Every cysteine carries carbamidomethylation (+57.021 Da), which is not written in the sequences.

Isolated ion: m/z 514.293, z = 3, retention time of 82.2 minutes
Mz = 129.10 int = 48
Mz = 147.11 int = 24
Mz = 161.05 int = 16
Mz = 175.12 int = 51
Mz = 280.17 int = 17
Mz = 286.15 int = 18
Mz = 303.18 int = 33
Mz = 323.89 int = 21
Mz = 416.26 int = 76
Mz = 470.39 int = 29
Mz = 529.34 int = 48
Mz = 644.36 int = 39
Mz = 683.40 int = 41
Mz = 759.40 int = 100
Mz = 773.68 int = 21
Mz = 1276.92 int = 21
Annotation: 175.12 -> y1, 303.18 -> y2, 416.26 -> y3, 529.34 -> y4, 644.36 -> y5, 683.40 -> b6, 286.15 -> y2-NH3
Peptide call: AKLEQLVDDLIQR
Match confidence: confident, 98%
Modifications: none
Calculated monoisotopic mass: 1539.8621 Da
Intensity explained: 51%
Backbone bonds with an ion: 6 of 12
Protein match: Chaperone protein DnaK (dnaK, A0A0K2GDF1)
Taxon: Nitrospira moscoviensis
Precursor neutral mass: 1539.857 Da

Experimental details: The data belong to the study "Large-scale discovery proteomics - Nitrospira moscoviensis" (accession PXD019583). The origin of the sample is Nitrospira moscoviensis. Sample conditions: run type: fraction series; strain: M-1; genome: NZ_CP011801.1; material: cells; medium: NOB mineral salts medium with nitrite; setting: membrane bioreactor, steady state; extract: soluble protein fraction, high pH reversed-phase fractionated; fraction: high pH fraction 4. Proteins were proteolysed with trypsin. Instrument = Q Exactive.